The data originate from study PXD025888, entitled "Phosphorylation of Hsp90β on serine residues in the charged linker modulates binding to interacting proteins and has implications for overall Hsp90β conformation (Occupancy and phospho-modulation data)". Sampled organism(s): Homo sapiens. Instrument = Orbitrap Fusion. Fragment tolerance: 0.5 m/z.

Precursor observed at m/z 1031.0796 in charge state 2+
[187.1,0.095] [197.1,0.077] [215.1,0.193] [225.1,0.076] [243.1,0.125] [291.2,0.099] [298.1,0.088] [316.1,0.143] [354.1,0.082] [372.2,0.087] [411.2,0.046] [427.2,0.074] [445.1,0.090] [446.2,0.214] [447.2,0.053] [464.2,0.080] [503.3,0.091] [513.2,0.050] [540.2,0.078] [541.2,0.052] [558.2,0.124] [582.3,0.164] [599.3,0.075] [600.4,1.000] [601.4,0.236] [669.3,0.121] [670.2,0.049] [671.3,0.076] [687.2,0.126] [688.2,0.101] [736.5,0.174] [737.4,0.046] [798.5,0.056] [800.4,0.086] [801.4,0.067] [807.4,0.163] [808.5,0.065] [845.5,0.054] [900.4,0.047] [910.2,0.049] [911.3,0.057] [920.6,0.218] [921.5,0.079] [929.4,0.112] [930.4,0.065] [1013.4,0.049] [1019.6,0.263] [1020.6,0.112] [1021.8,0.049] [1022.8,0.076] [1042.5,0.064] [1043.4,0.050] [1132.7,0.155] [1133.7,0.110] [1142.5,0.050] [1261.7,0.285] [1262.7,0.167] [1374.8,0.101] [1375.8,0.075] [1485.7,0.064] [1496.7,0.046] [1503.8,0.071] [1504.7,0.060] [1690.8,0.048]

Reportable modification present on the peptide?
Yes. The peptide carries the following: a heavy SILAC label on K13, a heavy SILAC label on K17 and a heavy SILAC label on K18.

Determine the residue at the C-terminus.
Lysine, K.

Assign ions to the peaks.
291.2 [y2 +K[+8.0142]K[+8.0142]], 503.3 [y4 +PD], 600.4 [y5 +P], 736.5 [y6 +K[+8.0142]], 807.4 [y7 +A], 920.6 [y8 +L], 1019.6 [y9 +V], 1132.7 [y10 +I], 1261.7 [y11 +E], 1374.8 [y12 +I], 1503.8 [y13 +E], 845.5 [y15 2+ +GE], 910.2 [y16 2+ +E], 243.1 [b2 +EI], 372.2 [b3 +E], 558.2 [b5 +GE], 687.2 [b6 +E], 800.4 [b7 +I], 929.4 [b8 +E], 1042.5 [b9 +I], 582.3 [y5-H2O], 225.1 [b2-H2O], 354.1 [b3-H2O], 411.2 [b4-H2O], 540.2 [b5-H2O], 669.3 [b6-H2O], 911.3 [b8-H2O], 215.1 [a2], 601.4 [y5 13C], 737.4 [y6 13C], 808.5 [y7 13C], 921.5 [y8 13C], 930.4 [b8 13C], 1020.6 [y9 13C], 1043.4 [b9 13C], 1133.7 [y10 13C], 1262.7 [y11 13C], 1375.8 [y12 13C], 1504.7 [y13 13C]

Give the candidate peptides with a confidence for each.
EIEGEEIEIVLAK[+8.0142]PPDK[+8.0142]K[+8.0142] (confidence 99%)

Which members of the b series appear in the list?
b2, b3, b5, b6, b7, b8 and b9.

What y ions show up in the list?
y2, y4, y5, y6, y7, y8, y9, y10, y11, y12, y13, y15 and y16.

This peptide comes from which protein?
Heterogeneous nuclear ribonucleoprotein R (HNRNPR, O43390), residues 398 to 415.